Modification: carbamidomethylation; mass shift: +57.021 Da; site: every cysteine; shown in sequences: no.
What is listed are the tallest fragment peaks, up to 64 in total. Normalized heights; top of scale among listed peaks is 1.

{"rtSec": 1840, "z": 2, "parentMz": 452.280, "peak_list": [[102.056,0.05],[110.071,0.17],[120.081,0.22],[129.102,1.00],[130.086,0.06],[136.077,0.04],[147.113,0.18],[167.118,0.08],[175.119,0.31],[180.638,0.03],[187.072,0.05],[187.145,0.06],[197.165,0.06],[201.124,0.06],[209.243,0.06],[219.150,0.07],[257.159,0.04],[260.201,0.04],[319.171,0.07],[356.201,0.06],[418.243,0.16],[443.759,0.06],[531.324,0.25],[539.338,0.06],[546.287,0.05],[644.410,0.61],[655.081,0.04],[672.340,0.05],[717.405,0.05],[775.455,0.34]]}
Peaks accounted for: 175.119 [y1 +R]; 319.171 [y3 +GS]; 418.243 [y4 +V]; 531.324 [y5 +L]; 644.410 [y6 +L]; 775.455 [y7 +M]; 257.159 [y5-H2O 2+]; 356.201 [b3-NH3]; 443.759 [precursor-NH3 2+]
Putative peptide: KMLLVGSR
Estimated confidence: 90%
Modified residues: none | Molecular formula: C39H74N12O10S | Calculated monoisotopic mass: 902.5372 Da | Share of listed intensity explained: 43% | Cleavages seen: 6 of 7 | Precursor neutral mass: 902.545 Da

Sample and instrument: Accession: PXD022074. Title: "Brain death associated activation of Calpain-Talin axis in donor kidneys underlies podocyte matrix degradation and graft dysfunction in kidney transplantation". The specimen is from Homo sapiens. Sample conditions: run type: fraction series; material: kidney cortex biopsy, pooled; fraction: gel slice 07. The proteins underwent trypsin digestion. Instrument | Q Exactive HF.